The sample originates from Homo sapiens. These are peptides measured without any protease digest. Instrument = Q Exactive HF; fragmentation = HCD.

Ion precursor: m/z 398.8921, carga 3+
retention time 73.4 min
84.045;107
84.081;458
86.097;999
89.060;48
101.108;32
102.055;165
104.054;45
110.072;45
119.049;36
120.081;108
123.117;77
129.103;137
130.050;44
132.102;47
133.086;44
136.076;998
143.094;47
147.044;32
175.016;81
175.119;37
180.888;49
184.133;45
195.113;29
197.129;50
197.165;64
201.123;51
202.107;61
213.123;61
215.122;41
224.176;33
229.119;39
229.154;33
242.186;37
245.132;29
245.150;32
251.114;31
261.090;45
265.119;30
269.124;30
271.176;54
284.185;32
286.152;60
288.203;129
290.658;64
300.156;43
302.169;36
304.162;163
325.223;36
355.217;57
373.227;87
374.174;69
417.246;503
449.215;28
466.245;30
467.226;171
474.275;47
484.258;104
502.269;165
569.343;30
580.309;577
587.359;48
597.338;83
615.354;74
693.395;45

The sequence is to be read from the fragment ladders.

The precursor's neutral mass is 1193.654 Da, given m/z 398.8921 and charge 3+.

In the y series, reading runs from the C-terminus and begins at water plus a proton (19.018):
y1 132.102: +113.084 = L/I
y2 288.203: +156.101 = R
y3 417.246: +129.043 = E
y4 580.309: +163.063 = Y
y5 693.395: +113.086 = L/I
MH+ - last y ion: 501.27 = an unresolved gap

Stepping through the b ions from the N-terminus, beginning from a proton (1.007):
b2 242.186: +241.179 = maybe K + L/I; order not shown
b3 373.227: +131.041 = M
b4 502.269: +129.042 = E
b5 615.354: +113.085 = L/I

Combined: {241.179}MELYERL. These steps give only the mass of each gap. L stands for leucine or isoleucine, which have the same mass.

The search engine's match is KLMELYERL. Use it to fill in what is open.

241.179: KL, 241.179 by calculation
Peptide mass: 1193.648 Da (calculated).

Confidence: near certain, 99%
Ion assignments:
86.097  immonium L/I
136.076  immonium Y
580.309  y4
417.246  y3
84.081  immonium K-NH3
502.269  b4
102.055  immonium E
288.203  y2
84.045  immonium E-H2O
484.258  b4-H2O
373.227  b3
597.338  b5-H2O
615.354  b5
374.174  internal LME
290.658  y4++
286.152  internal ER
355.217  b3-H2O
271.176  y2-NH3
587.359  a5
132.102  y1
474.275  a4
693.395  y5
104.054  immonium M
261.090  internal ME
242.186  b2
224.176  b2-H2O
101.108  a1
245.132  internal LM
449.215  internal YER